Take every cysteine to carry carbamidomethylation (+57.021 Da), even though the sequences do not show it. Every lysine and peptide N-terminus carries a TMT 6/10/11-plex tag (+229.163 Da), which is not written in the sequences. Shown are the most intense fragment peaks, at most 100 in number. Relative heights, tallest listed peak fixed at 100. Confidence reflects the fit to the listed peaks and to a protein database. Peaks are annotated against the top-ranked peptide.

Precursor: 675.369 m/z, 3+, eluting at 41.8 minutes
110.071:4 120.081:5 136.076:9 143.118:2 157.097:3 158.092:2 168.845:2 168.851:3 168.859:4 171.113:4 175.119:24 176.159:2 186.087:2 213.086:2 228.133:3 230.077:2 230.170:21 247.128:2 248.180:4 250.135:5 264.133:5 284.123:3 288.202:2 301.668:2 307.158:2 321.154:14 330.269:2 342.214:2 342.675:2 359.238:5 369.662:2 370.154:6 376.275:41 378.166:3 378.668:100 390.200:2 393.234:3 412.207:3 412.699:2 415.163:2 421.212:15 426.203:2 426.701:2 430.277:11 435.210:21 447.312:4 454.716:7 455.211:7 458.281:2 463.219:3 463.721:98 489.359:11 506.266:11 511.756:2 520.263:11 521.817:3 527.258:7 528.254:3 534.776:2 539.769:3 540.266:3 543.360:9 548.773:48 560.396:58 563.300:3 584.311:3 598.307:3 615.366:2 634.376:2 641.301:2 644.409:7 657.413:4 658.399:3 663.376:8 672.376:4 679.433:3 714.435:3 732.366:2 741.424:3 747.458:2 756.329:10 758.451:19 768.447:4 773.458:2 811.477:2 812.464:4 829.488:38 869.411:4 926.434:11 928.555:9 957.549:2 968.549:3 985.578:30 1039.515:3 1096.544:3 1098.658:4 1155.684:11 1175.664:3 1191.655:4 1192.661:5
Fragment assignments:
- imm H, 110.071
- internal-LG-28, 143.118
- internal-GV, 157.097
- y(1)-17, 158.092
- internal-LG, 171.113
- y(1), 175.119
- internal-AN, 186.087
- internal-GLG, 228.133
- internal-ND, 230.077
- tag ion, 230.170
- b(2)^2+, 264.133
- y(2), 288.202
- b(3)^2+, 321.154
- y(3)-17, 342.214
- y(3), 359.238
- b(4)-18^2+, 369.662
- b(4)-17^2+, 370.154
- b(4)^2+, 378.668
- b(1), 390.200
- b(5)-18^2+, 426.203
- b(5)-17^2+, 426.701
- y(4), 430.277
- b(5)^2+, 435.210
- b(6)-18^2+, 454.716
- b(6)-17^2+, 455.211
- b(6)^2+, 463.721
- b(7)^2+, 520.263
- b(2), 527.258
- b(8)-18^2+, 539.769
- b(8)-18^2+ iso1, 540.266
- y(5), 543.360
- b(8)^2+, 548.773
- b(9)^2+, 598.307
- b(3), 641.301
- y(6), 644.409
- b(12)-18^2+, 732.366
- y(7)-17, 741.424
- b(4), 756.329
- y(7), 758.451
- y(8)-18, 811.477
- y(8)-17, 812.464
- y(8), 829.488
- b(5), 869.411
- b(6), 926.434
- y(9), 928.555
- y(10)-17, 968.549
- y(10), 985.578
- b(7), 1039.515
- b(8), 1096.544
- y(11), 1098.658
- y(12), 1155.684
Best match: CHNDLGLGVANTLAAIR (confidence 0.99)
Elemental formula: C83[13C]4H147N26[15N]O26S; Matched intensity: 69%; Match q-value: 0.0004; From protein: 2-isopropylmalate synthase (leuA, A0A6P1ZK87); Residues: 203-219; Protein's organism: Oceanidesulfovibrio marinus; Termini: one end was not made by the enzyme

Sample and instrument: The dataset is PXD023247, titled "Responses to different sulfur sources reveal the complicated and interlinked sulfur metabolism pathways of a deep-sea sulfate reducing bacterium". In terms of species, the sample is from Oceanidesulfovibrio marinus. The sample: run type: fraction series; strain: CS1; material: cells. Proteins were proteolysed with trypsin. Fragmentation was carried out by HCD, with Q Exactive Plus as the instrument.